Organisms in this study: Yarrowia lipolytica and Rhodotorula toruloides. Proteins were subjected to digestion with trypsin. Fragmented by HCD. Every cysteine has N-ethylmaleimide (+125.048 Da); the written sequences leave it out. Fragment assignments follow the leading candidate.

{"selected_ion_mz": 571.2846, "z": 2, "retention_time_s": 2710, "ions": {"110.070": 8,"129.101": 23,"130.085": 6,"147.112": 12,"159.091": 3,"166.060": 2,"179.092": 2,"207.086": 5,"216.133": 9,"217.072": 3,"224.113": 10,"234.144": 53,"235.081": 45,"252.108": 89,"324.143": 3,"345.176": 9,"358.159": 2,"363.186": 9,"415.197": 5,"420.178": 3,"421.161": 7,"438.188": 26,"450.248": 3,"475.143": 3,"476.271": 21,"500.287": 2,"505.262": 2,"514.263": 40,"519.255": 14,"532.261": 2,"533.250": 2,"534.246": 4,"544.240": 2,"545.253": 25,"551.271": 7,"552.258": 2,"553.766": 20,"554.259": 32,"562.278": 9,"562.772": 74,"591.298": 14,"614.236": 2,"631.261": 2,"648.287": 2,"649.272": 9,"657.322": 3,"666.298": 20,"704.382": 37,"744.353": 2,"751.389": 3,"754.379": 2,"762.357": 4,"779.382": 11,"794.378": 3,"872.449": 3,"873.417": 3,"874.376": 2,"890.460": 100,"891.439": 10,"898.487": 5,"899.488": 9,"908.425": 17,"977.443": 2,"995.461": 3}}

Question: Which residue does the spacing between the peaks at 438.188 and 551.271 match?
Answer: A residue mass of 113.084, that of leucine or isoleucine (L/I), matches the observed gap of 113.083.

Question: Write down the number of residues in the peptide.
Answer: Peptide length = 9 residues.

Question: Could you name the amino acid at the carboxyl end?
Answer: Lysine, written K.

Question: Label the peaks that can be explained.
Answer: immonium H 110.070 | y1-H2O 129.101 | y1-NH3 130.085 | y1 147.112 | immonium W 159.091 | y2-H2O 216.133 | a2 224.113 | y2 234.144 | b2-NH3 235.081 | b2 252.108 | internal HW 324.143 | y3-H2O 345.176 | internal DIE 358.159 | y3 363.186 | internal WLD 415.197 | b3-H2O 420.178 | b3-NH3 421.161 | b3 438.188 | y4 476.271 | y8-H2O²⁺ 505.262 | y8²⁺ 514.263 | b4-NH3 534.246 | b4 551.271 | internal HWLD 552.258 | precursor-H2O²⁺ 562.278 | precursor-NH3²⁺ 562.772 | y5 591.298 | b5-H2O 648.287 | b5-NH3 649.272 | b5 666.298 | y6 704.382 | a6 751.389 | b6-NH3 762.357 | b6 779.382 | y7-H2O 872.449 | y7 890.460 | b7 908.425 | b8-H2O 977.443 | b8 995.461

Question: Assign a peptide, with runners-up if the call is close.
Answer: NHWLDIESK
Certainty: 99%

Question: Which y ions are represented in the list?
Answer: y1, y2, y3, y4, y5, y6, y7 and y8.